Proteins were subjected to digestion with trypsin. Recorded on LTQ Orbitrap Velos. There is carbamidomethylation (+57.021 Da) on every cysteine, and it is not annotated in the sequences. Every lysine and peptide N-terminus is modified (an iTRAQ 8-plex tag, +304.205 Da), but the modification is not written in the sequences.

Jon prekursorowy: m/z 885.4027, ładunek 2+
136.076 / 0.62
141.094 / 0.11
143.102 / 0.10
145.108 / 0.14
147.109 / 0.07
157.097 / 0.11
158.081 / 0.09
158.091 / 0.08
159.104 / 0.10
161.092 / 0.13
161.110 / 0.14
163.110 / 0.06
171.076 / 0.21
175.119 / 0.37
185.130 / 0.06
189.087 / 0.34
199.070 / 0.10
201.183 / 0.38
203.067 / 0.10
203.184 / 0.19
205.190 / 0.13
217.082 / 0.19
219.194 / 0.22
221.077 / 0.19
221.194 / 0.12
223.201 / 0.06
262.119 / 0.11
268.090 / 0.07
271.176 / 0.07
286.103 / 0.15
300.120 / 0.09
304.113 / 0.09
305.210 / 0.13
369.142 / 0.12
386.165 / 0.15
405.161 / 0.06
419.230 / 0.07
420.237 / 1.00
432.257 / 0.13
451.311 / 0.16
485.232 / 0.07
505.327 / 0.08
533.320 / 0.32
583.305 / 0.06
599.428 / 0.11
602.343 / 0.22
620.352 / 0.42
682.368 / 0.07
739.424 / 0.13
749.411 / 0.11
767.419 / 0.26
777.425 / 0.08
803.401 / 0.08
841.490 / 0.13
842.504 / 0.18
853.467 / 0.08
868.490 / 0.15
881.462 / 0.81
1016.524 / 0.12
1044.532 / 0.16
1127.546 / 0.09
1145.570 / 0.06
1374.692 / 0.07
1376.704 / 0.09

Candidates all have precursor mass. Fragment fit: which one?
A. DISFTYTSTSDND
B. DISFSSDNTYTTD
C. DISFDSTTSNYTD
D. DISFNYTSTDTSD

DISFNYTSTDTSD, option D. Matched b and y ion counts: 4 for A, 4 for B, 4 for C and 8 for D.

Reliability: 99%
Annotated peaks: b1 (420.237); b5 (881.462); immonium Y (136.076); b3 (620.352); int TS (189.087); b2 (533.320); b4 (767.419); b3-H2O (602.343); int TS-H2O (171.076); int TD (217.082); y2 (221.077); b6 (1044.532); a4 (739.424); int TS-CO (161.092); cleaved tag (305.210); a6 (1016.524); int FN (262.119); b4-H2O (749.411); int TD-H2O (199.070); y2-H2O (203.067); y3-H2O (304.113); a5 (853.467); a2 (505.327); int TSTD (405.161); b7 (1145.570)